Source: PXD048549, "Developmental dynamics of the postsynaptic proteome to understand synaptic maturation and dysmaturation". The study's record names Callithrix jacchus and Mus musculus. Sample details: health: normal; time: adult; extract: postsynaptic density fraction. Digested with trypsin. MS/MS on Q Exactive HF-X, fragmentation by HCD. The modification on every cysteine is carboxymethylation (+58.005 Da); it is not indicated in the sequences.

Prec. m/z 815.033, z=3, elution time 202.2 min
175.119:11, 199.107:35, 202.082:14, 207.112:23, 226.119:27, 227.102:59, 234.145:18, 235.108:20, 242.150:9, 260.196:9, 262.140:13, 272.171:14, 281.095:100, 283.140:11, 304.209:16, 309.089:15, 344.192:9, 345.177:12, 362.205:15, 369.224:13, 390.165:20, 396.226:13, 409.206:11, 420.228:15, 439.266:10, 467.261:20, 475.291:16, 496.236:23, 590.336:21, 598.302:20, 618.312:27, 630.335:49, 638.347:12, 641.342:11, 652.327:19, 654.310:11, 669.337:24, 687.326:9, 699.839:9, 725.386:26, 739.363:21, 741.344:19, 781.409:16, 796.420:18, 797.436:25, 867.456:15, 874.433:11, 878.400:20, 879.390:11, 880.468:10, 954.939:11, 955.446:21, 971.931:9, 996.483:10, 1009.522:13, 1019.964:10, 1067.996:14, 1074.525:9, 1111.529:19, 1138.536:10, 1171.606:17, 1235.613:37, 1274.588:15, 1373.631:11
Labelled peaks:
234.145  y(2)
281.095  a(2)
309.089  b(2)
344.192  y(3)-H2O
345.177  y(3)-NH3
362.205  y(3)
390.165  PEY internal
475.291  y(4)
638.347  y(5)
725.386  y(6)
796.420  y(7)
867.456  y(8)
954.939  y(17)++
955.446  y(17)++ iso1
996.483  y(9)
1067.996  y(19)++
1111.529  y(10)
1274.588  y(11)
Best candidate: CFPEYTGANKYDEAASYIQSK - high
Modifications: only the fixed ones | Matched intensity: 31% | Cleavages seen: 12 of 20 | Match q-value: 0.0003 | Precursor neutral mass: 2442.077 Da | Termini: one end was not made by the enzyme | Order not shown by the fragments: C1-F2, P3-E4, Y5-K10, S20-K21